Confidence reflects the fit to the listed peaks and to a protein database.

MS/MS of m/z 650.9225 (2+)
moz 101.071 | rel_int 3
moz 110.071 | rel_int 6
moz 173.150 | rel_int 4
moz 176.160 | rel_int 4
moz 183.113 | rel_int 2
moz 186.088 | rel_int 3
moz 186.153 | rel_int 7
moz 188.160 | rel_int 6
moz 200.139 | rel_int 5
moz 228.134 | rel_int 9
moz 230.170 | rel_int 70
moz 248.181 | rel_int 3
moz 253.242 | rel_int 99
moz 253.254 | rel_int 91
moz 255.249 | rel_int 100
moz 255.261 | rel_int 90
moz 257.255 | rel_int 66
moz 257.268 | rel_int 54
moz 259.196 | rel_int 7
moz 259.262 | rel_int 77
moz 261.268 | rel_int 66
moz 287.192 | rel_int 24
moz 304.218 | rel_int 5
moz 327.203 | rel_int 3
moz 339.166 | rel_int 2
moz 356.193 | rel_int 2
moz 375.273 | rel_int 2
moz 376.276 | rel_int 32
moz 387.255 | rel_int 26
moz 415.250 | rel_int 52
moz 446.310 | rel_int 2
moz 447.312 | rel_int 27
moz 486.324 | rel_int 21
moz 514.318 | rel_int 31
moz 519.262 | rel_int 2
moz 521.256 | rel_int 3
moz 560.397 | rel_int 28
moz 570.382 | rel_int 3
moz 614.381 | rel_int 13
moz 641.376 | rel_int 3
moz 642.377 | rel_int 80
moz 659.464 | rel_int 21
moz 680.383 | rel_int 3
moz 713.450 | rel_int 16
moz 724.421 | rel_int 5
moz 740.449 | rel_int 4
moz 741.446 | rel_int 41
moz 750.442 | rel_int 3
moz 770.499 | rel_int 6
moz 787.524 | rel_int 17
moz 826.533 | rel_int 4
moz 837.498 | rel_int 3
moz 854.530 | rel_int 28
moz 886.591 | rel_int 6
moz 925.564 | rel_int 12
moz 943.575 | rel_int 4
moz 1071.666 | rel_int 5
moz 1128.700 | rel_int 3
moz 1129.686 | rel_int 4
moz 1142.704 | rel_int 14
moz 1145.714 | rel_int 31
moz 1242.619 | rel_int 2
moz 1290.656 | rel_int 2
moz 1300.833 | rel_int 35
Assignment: (tmt)-GQVQVLAK(tmt)
Probability correct: 99%
Elemental formula: C53[13C]8H107N13[15N]2O15; Calculated mass: 1299.8280 Da; Share of listed intensity explained: 44%; Backbone bonds with an ion: 7 of 7; Protein: Strictosidine synthase conserved region domain-containing protein (MGAL_10B056533, A0A8B6FWT2); Protein positions: 120-127; Organism: Mytilus galloprovincialis; Precursor neutral mass: 1299.830 Da; Order not shown by the fragments: none
Annotation:
immonium Q: 101.07
intact tag: 230.17
a1: 259.20
b1: 287.19
internal-VQV: 327.20
internal-QVQ: 356.19
y1: 376.28
a2: 387.26
b2: 415.25
y2: 447.31
a3: 486.32
b3: 514.32
y3: 560.40
a4: 614.38
b4: 642.38
y4: 659.46
a5: 713.45
b5-NH3: 724.42
b5: 741.45
y5-NH3: 770.50
y5: 787.52
a6: 826.53
b6-NH3: 837.50
b6: 854.53
y6: 886.59
b7: 925.56
parent: 1300.83

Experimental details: Organism: Mytilus galloprovincialis. Recorded for this sample: material: oocytes; multiplexed conditions: seawater control, DMSO 1.5 M, ethylene glycol 1.5 M, each cryoprotectant with flash freezing or monitored slow freezing; fraction: 6. Digestion protease: trypsin. Data acquired on LTQ Orbitrap Elite.